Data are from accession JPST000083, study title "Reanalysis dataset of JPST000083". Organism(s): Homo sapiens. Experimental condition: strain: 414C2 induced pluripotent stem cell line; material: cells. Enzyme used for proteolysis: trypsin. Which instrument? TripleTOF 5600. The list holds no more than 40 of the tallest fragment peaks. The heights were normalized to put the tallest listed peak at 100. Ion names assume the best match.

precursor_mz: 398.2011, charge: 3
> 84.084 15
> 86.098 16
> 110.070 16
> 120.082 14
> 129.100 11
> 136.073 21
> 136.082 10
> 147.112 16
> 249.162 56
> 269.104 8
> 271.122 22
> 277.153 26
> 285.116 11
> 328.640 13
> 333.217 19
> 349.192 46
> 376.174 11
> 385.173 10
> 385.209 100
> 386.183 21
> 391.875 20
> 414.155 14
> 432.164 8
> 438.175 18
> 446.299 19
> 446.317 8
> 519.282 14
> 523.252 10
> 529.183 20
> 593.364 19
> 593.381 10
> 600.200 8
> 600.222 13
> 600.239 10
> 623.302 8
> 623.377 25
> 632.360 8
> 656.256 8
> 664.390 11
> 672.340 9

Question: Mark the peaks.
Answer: 147.112: y1 +K, 333.217: y3 +SV, 446.299: y4 +L, 593.364: y5 +F, 664.390: y6 +A, 529.183: b5, 600.222: b6 +A, 86.098: imm(L/I), 110.070: imm(H), 120.082: imm(F)

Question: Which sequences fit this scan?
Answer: HSSGC[+57.0215]AFLSVK (90%)

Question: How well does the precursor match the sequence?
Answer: The m/z calculates to 398.1975, so the error is +9.1 ppm.

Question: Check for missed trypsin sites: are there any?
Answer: It has none.